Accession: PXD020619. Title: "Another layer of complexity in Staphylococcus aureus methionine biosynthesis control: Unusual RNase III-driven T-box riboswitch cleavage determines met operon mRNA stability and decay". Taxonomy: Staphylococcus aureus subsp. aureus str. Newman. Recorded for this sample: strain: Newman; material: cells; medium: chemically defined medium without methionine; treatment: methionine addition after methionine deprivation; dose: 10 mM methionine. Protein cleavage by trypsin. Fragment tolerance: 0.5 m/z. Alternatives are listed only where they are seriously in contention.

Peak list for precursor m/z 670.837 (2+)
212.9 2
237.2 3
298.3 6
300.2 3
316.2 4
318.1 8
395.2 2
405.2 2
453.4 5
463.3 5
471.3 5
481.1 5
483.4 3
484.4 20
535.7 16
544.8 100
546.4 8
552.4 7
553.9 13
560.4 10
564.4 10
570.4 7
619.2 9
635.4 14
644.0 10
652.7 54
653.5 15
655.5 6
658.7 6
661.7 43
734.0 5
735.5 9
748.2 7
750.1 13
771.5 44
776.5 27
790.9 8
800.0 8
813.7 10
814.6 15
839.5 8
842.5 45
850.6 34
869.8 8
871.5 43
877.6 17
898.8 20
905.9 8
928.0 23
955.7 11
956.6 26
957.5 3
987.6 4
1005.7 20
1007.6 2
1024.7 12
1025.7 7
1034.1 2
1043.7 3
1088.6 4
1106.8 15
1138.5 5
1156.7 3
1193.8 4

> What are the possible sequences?
1. FSTYATWWIR[Label:13C(6)15N(4)] [firm, 99%]

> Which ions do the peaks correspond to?
298.3 y2, 318.1 b3-H2O, 471.3 a4, 484.4 y3, 552.4 b5-H2O, 553.9 y8 2+, 570.4 b5, 653.5 y4-NH3 or b6-H2O, 661.7 precursor-H2O 2+, 771.5 y5, 839.5 b7-H2O, 842.5 y6, 987.6 y7-H2O, 1005.7 y7, 1043.7 b8, 1088.6 y8-H2O, 1106.8 y8, 1156.7 b9, 1193.8 y9

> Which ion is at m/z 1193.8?
The peak at m/z 1193.8 is the ion y9, which here means the last 9 residues (STYATWWIR), charge 1+.

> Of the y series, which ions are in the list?
y2, y3, y5, y6, y7, y8 and y9.

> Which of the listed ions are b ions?
b5, b8 and b9.